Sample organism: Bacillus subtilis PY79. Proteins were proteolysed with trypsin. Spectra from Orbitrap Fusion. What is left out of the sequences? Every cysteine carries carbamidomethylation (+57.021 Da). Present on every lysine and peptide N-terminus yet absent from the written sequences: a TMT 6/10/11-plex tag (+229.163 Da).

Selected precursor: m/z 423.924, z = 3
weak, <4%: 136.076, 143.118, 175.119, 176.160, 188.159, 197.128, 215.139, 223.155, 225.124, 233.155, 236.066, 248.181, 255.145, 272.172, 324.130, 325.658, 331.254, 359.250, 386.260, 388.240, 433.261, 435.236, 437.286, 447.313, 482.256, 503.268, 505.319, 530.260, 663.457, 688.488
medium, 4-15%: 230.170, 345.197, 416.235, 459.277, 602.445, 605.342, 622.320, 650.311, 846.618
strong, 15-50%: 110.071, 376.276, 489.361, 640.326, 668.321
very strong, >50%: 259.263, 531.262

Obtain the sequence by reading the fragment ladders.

Taking the precursor at m/z 423.924 with its charge of 3+, we get a neutral mass of 1268.750 Da.

In the y series, reading runs from the C-terminus and begins at water plus a proton (19.018):
y1 376.276: +357.258 = K(+229.16)
y2 489.361: +113.085 = L/I
y3 602.445: +113.084 = L/I
Step from the final y ion to the whole peptide (MH+): 667.31 = an unresolved gap

b ladder as read from the N-terminus, with a proton (1.007) as the base:
b1 345.197: +344.190 = D with the terminal +229.16
b2 416.235: +71.038 = A
b3 531.262: +115.027 = D
b4 668.321: +137.059 = H
Step from the final b ion to the whole peptide (MH+ - H2O): 583.43 = an unresolved gap

The matched sequence, DADHIIK, has a theoretical mass of 1268.749 Da. The ladders do not distinguish L from I.

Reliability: 99%
Annotated peaks:
imm H 110.071
intact tag 230.170
ADH internal 324.130
b4-H2O++ 325.658
b1 345.197
y1-NH3 359.250
y1 376.276
a2 388.240
b2 416.235
y2 489.361
a3 503.268
b3 531.262
y3 602.445
a4 640.326
b4-H2O 650.311
b4 668.321